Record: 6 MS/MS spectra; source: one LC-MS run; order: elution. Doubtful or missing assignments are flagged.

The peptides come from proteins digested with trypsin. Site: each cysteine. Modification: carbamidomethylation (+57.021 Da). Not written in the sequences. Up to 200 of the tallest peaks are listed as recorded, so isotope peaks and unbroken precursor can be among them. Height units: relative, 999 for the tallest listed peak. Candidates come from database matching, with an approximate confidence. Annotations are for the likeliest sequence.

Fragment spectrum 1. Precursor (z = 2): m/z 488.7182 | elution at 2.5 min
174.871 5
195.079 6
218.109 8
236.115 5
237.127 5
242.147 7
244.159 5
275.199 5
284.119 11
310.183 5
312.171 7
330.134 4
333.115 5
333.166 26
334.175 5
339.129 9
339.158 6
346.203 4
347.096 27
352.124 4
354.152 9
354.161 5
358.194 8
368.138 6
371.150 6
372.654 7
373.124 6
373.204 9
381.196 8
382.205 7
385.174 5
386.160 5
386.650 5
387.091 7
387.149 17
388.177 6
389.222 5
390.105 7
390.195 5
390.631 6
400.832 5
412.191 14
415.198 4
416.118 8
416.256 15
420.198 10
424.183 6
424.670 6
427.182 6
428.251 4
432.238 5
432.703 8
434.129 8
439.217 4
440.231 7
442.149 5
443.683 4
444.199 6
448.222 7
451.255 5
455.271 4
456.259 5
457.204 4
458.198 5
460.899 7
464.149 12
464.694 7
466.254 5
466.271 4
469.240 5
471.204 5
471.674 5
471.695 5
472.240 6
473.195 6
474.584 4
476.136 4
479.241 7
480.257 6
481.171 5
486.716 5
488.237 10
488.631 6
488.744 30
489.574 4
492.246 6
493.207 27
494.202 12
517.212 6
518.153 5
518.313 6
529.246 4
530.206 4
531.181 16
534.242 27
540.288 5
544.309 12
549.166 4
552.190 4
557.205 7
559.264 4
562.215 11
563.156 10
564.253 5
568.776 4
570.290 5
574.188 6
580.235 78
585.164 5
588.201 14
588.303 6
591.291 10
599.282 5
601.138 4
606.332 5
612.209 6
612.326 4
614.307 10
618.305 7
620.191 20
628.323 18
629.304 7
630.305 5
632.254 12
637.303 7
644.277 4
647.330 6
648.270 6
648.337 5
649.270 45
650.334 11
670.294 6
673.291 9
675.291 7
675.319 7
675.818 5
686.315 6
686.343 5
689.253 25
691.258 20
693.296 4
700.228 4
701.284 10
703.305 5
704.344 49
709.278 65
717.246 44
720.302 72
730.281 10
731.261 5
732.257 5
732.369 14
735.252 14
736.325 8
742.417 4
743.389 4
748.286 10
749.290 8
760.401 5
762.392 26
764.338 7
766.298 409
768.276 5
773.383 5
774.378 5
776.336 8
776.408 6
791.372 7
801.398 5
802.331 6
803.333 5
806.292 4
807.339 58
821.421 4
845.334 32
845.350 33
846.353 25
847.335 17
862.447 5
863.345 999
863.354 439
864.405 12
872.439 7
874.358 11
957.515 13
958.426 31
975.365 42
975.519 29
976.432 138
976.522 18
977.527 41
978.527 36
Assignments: 434.129 int GESC, 493.207 y(4), 531.181 int PGESC, 580.235 y(5), 588.201 int PGESCG, 673.291 a(7), 701.284 b(7), 709.278 y(6), 748.286 y(7)-H2O, 749.290 y(7)-H2O isotope, 766.298 y(7), 845.334 y(8)-H2O, 863.354 y(8), 976.432 p
Leading candidate: IPGESCGEK, high
Bonds covered: 6 of 8

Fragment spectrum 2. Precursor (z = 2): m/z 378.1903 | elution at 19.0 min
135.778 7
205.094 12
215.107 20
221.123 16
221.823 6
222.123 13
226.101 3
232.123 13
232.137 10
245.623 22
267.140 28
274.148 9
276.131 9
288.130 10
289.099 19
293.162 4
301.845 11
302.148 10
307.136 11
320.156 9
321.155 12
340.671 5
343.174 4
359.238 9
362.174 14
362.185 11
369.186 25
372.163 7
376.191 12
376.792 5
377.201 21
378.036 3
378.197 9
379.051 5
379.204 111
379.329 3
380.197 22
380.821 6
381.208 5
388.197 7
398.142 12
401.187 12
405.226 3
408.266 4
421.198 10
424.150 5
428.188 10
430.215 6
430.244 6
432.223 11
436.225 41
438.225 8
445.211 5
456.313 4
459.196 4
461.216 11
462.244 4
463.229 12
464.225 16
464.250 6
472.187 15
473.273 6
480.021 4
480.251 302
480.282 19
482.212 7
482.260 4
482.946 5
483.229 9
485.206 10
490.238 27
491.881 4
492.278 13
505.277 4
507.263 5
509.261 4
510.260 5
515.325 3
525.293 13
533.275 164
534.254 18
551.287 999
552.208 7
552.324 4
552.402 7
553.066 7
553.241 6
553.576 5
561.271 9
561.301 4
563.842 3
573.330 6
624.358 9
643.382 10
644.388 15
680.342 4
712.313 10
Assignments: nothing assigned
Leading candidate: not identified

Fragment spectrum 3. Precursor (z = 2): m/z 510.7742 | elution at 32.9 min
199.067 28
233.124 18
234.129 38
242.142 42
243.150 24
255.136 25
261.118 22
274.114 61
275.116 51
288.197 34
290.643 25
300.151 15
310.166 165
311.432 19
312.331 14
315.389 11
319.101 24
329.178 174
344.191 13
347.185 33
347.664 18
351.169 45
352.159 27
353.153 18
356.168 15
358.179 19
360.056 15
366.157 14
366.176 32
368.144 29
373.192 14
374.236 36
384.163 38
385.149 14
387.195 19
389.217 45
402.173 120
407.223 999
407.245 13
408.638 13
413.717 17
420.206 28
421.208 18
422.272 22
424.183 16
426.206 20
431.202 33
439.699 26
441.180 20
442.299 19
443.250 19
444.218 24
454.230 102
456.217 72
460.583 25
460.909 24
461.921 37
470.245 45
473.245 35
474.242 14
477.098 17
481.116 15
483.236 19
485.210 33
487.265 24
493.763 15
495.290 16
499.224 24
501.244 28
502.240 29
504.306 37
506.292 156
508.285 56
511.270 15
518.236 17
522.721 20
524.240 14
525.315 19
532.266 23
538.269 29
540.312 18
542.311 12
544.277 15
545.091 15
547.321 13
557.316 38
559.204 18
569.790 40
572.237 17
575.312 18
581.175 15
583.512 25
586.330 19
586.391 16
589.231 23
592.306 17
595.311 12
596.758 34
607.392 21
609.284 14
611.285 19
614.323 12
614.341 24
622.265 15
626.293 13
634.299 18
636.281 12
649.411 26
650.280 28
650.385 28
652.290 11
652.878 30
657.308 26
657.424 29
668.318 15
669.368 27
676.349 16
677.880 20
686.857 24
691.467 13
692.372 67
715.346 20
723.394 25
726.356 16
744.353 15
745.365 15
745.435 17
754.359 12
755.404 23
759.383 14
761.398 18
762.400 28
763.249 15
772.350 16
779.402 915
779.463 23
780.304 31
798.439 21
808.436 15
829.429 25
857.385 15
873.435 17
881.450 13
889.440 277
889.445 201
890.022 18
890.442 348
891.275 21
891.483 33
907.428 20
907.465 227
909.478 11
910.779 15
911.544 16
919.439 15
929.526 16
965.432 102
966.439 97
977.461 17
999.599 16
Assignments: 274.114 int SW, 329.178 b(3), 384.163 int QSW-H2O, 389.217 y(3)-H2O, 402.173 int QSW, 407.223 y(3), 454.230 y(7)++, 501.244 int QSWV, 506.292 y(4), 586.330 a(5), 614.323 b(5), 692.372 y(5), 761.398 y(6)-H2O, 779.402 y(6), 889.445 y(7)-H2O, 890.442 y(7)-NH3, 907.465 y(7)
Leading candidate: IQSWVPYK, high
Bonds covered: 5 of 7

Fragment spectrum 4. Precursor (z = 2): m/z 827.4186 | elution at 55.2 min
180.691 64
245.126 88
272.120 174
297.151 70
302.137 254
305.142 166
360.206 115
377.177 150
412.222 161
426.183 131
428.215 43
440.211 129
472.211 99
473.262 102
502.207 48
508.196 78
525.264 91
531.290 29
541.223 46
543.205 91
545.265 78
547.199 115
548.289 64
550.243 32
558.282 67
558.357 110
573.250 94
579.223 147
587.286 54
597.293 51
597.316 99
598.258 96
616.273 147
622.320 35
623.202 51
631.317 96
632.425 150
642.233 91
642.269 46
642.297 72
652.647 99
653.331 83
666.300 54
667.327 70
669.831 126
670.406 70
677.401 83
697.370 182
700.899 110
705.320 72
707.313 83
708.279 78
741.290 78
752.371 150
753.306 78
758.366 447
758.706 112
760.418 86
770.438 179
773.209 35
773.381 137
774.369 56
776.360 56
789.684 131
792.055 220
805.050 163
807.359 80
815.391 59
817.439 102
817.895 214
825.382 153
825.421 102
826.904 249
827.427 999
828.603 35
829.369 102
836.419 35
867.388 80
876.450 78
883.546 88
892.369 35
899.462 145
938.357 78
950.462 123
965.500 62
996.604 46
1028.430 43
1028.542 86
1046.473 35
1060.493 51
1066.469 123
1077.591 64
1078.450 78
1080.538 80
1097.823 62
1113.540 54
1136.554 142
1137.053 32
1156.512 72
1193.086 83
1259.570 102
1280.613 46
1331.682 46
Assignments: nothing assigned
Leading candidate: no peptide assigned

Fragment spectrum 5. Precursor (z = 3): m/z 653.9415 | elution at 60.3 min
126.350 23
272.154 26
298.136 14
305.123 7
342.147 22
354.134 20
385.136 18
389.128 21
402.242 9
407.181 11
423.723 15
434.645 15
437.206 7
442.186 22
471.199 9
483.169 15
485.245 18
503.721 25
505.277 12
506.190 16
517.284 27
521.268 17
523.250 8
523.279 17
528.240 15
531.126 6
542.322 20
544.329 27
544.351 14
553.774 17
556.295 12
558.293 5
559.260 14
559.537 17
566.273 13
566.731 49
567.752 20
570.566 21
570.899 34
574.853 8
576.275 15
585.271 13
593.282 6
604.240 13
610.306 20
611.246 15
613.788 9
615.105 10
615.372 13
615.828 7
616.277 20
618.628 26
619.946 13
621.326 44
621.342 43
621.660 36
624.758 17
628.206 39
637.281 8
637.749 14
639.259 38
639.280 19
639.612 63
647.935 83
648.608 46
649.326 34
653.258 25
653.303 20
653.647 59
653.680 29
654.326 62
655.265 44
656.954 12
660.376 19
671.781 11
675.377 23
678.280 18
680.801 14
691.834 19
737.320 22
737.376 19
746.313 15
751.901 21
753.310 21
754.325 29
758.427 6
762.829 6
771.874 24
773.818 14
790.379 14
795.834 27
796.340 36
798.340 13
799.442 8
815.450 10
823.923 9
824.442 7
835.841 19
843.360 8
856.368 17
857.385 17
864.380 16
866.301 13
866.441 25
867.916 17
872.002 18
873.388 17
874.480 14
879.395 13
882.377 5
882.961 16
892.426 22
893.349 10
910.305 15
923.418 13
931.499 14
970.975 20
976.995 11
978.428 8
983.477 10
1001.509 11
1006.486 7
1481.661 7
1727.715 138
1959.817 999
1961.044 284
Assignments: nothing assigned
Leading candidate: unknown

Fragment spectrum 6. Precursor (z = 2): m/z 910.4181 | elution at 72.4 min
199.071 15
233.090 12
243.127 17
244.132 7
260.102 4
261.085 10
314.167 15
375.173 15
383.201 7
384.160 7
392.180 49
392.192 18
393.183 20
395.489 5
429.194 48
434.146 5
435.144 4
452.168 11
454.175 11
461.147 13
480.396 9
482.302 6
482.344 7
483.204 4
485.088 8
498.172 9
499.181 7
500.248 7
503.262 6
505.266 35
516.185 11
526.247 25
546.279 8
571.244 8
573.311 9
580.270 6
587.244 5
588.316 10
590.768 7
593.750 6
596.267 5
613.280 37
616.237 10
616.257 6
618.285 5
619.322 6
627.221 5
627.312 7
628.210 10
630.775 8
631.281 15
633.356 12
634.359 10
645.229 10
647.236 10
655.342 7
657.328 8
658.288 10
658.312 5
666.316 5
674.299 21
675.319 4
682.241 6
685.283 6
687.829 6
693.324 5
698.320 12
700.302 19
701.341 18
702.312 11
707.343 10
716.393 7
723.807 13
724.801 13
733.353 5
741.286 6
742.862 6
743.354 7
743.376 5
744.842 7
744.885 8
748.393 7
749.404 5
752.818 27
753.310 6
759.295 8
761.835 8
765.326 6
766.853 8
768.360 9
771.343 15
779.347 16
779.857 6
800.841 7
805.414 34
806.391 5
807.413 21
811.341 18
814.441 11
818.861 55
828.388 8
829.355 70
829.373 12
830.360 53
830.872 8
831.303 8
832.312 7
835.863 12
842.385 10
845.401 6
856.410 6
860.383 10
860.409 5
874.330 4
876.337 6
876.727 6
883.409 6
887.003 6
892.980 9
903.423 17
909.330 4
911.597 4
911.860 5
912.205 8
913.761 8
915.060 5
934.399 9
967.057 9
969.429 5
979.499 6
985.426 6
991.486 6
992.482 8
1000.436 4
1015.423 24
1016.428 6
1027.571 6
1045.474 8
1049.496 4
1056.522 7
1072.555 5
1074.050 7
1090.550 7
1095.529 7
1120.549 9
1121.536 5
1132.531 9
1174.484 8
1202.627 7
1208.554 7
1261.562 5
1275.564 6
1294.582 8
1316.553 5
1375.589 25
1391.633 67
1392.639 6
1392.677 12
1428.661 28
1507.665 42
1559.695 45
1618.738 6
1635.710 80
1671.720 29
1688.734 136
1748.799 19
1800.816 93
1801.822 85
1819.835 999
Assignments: nothing assigned
Leading candidate: no confident match